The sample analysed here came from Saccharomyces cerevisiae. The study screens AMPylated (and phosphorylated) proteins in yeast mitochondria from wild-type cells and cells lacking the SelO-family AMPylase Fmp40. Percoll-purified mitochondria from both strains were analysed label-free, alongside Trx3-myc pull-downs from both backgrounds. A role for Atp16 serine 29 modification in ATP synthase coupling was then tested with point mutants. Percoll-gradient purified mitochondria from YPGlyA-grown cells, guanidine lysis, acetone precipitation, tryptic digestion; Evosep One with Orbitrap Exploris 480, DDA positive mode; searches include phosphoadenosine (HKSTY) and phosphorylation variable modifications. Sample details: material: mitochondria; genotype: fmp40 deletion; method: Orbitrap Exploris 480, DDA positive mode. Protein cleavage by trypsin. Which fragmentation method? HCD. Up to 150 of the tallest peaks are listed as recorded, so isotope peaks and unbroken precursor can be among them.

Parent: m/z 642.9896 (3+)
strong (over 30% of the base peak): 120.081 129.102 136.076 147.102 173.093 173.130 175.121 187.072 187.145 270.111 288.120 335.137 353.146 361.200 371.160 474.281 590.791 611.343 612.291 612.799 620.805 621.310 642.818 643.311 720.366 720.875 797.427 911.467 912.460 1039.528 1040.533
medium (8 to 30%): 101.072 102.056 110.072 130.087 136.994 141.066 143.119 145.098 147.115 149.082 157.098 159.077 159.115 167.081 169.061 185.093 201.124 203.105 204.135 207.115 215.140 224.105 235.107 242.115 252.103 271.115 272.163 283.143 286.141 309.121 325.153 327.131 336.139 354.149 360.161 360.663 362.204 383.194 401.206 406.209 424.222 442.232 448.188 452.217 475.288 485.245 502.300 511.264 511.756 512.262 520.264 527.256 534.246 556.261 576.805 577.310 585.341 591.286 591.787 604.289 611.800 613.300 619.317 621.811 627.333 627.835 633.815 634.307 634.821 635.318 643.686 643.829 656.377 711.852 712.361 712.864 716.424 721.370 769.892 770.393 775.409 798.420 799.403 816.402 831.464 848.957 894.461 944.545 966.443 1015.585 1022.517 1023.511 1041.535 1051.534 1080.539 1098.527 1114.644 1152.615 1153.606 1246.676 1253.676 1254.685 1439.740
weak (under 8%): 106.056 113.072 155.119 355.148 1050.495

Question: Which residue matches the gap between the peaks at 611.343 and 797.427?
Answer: Gap: 186.084 | Match: tryptophan (W) | Residue mass: 186.079

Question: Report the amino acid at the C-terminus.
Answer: R, arginine.

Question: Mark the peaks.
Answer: y1 +R (175.121) | y2 +W (361.200) | y3 +L (474.281) | y4 +H (611.343) | y5 +W (797.427) | y6 +N (911.467) | y7 +Q (1039.528) | y7++ (520.264) | y8 +I (1152.615) | y8++ (576.805) | y9 +T (1253.676) | y9++ (627.333) | y11 +GE (1439.740) | y11++ (720.366) | y12++ +V (769.892) | b2 +EG (187.072) | b3 +T (288.120) | y7-NH3 (1022.517) | y7-NH3++ (511.756) | y11-NH3++ (711.852) | b2-H2O (169.061) | b3-H2O (270.111) | b4-H2O (371.160) | b6-H2O (527.256) | a1 (102.056) | a2 (159.077) | int. VGE (286.141) | int. GETI (401.206) | imm Q (101.072) | imm H (110.072) | b3-H2O iso1 (271.115) | y2 iso1 (362.204) | y3 iso1 (475.288) | y7-NH3++ iso1 (512.262) | y9++ iso1 (627.835) | y12++ iso1 (770.393) | y7 iso1 (1040.533) | y7 iso2 (1041.535) | y9 iso1 (1254.685)

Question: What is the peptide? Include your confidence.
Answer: EGTTVGETIQNWHLWR - almost certain

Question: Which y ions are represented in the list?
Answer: y1, y2, y3, y4, y5, y6, y7, y8, y9, y11 and y12.